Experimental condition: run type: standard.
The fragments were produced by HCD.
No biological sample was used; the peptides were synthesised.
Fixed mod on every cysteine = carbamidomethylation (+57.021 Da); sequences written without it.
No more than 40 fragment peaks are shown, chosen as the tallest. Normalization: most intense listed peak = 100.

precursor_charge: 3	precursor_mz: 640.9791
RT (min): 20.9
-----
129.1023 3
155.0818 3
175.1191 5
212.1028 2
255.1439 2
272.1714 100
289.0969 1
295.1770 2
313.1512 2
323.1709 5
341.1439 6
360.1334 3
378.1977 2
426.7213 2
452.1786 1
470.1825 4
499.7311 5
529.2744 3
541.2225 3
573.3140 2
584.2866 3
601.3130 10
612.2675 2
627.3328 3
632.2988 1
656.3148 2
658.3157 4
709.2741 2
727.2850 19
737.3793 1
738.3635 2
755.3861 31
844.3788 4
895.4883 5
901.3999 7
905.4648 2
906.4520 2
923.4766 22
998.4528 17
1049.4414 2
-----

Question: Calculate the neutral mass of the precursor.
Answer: M = (m/z − 1.00728) × 3 = 1919.915 Da.

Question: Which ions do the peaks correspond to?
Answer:
- y1 +R, 175.1191
- y2 +P, 272.1714
- y5 +AAD, 529.2744
- y6 +E, 658.3157
- y8 +GE, 844.3788
- y9 +G, 901.3999
- y10 +P, 998.4528
- y10²⁺, 499.7311
- b5, 601.3130
- b7 +PG, 755.3861
- b7²⁺, 378.1977
- b8²⁺ +P, 426.7213
- b9 +A, 923.4766
- y2-NH3, 255.1439
- b5-NH3, 584.2866
- b7-H2O, 737.3793
- b7-NH3, 738.3635
- b9-H2O, 905.4648
- b9-NH3, 906.4520
- a5, 573.3140
- internal-PG, 155.0818
- internal-PGG, 212.1028
- internal-CQ, 289.0969
- internal-APGP, 323.1709
- internal-PGGE, 341.1439
- internal-CQA, 360.1334
- internal-PGGEEA, 541.2225

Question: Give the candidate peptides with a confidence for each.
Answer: KLCQAPGPAPGGEEAADPR [99%]

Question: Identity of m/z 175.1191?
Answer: Peak m/z 175.1191 -> y1: the last residue (R), charge 1+.

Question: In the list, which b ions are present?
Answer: b5, b7, b8 and b9.

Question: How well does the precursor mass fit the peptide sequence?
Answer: From the calculated m/z, 640.9793, an error of -0.3 ppm follows.